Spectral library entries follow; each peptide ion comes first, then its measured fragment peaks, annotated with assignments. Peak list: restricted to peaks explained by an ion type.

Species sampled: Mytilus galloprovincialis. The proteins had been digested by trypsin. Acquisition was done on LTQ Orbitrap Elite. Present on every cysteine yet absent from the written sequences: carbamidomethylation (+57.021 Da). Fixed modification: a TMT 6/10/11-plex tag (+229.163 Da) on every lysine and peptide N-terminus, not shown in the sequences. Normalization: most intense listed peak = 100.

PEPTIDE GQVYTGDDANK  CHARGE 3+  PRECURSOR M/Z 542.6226
136.076	100	imm(Y)
230.170	92	tag ion
274.104	9	int(TGD)
287.191	9	b1
376.275	50	y1
387.254	20	a2
415.250	91	b2
473.292	11	y2-NH3
486.323	31	a3
490.318	40	y2
514.318	74	b3
561.355	16	y3
649.385	10	a4
676.380	11	y4
677.382	22	b4
Match probability: 0.99